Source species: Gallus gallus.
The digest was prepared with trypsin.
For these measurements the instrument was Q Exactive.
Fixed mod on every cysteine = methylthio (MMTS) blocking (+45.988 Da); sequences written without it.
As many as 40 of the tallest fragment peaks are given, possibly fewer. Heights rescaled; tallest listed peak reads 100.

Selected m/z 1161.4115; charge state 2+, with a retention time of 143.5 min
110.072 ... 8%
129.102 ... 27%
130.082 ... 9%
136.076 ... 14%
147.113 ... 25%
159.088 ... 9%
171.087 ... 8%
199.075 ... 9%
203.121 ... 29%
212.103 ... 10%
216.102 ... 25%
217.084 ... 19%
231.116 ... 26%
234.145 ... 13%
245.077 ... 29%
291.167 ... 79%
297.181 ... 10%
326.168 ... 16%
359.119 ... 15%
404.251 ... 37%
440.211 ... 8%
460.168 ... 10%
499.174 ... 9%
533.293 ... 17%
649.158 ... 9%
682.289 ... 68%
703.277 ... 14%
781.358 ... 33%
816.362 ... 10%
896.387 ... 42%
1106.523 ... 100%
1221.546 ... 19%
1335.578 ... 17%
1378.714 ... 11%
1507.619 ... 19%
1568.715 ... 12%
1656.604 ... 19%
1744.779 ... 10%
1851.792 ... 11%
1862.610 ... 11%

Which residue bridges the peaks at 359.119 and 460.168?
Spacing 101.049 -> threonine (T), residue mass 101.048.

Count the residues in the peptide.
Residues: 21.

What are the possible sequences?
DENTGCCGDNDPIDVCEIGSK
Confidence: 99%

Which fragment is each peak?
y(1) +K 147.113 | y(2) +S 234.145 | y(3) +G 291.167 | y(4) +I 404.251 | y(5) +E 533.293 | y(6) +C 682.289 | y(7) +V 781.358 | y(8) +D 896.387 | y(10) +PI 1106.523 | y(11) +D 1221.546 | y(12) +N 1335.578 | b(2) +DE 245.077 | b(3) +N 359.119 | b(4) +T 460.168 | y(1)-H2O 129.102 | b(5)-H2O 499.174 | b(6)-NH3 649.158 | a(2) 217.084 | int DPI 326.168 | int NDPI 440.211 | int PIDVCE 703.277

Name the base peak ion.
The ion at m/z 1106.523 is y(10), corresponding to the last 10 residues (PIDVCEIGSK), charge 1+.

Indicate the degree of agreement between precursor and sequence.
The error is 0.0 ppm relative to the theoretical m/z of 1161.4115.